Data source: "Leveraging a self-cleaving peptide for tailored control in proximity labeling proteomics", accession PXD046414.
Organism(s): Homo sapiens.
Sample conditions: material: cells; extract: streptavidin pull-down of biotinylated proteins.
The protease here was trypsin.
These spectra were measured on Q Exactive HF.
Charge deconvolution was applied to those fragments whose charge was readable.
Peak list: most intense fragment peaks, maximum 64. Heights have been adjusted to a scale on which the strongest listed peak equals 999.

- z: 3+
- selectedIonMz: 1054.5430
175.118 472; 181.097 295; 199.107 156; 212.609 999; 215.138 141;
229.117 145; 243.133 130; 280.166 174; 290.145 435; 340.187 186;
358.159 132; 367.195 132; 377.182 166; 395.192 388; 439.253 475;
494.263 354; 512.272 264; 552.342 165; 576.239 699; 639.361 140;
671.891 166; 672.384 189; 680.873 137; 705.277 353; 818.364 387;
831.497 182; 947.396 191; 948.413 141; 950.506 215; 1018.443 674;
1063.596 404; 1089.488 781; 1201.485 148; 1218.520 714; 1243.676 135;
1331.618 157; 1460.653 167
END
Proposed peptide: EPSVVPIEVLPTVLLDEIEAAELEGNDDR (confidence 0.99)
Mods: none
Elemental formula: C138H225N33O51
Calculated monoisotopic mass: 3160.6027 Da
Error: +1.4 ppm
Share of listed intensity explained: 76%
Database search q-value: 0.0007
Protein: Integrator complex subunit 1 (INTS1, Q8N201)
Residues: 109-137
Species: Homo sapiens
Observed mass: 3160.607 Da
Interpreted peaks: y1 175.118, a2 199.107, internal-IE-28 215.138, internal-EV 229.117, internal-IE 243.133, y2 290.145, internal-PIE 340.187, internal-LDE 358.159, b4-18 395.192, internal-VPIE 439.253, b5-18 494.263, b5 512.272, internal-PIEVL 552.342, y5 576.239, y6 705.277, y7 818.364, y8 947.396, b9 950.506, y9 1018.443, b10 1063.596, y10 1089.488, y11-17 1201.485, y11 1218.520, b12-18 1243.676, y12 1331.618, y13 1460.653